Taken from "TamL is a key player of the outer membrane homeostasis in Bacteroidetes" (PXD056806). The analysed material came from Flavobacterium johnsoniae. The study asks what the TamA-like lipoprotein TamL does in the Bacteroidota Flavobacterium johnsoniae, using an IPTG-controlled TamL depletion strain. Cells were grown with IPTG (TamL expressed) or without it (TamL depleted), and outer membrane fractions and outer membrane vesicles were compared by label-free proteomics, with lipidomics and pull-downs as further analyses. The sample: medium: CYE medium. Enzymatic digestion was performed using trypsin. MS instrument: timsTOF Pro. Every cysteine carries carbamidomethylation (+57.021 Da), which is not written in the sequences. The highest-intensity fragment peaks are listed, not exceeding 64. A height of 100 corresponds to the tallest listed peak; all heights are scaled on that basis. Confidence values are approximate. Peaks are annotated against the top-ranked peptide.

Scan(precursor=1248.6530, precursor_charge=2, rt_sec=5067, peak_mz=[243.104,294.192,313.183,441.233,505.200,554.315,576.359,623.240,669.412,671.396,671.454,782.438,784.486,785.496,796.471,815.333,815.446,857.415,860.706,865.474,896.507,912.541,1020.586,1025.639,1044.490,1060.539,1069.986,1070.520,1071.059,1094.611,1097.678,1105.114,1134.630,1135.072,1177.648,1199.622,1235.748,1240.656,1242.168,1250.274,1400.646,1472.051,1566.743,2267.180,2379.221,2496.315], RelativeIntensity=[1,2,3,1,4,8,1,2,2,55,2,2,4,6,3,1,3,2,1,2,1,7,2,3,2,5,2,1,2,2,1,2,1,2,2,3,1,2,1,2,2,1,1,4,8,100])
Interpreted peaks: b2 at 243.104, int PTLE at 441.233, b4 at 505.200, int PTLEL at 554.315, y6 at 671.396, y7 at 784.486, b6 at 815.333, y8 at 912.541, y9 at 1025.639, b8 at 1044.490, b18-NH3^2 at 1060.539, b11 at 1400.646, b13-H2O at 1566.743, b20 at 2379.221, parent at 2496.315
Peptide: NQFDFYKTELNAIQIPTLELV
Probability: 99%
Other contenders: none
Modifications: none | Chemical formula: C116H178N26O35 | Precursor error: -1.3 ppm | Species: Flavobacterium johnsoniae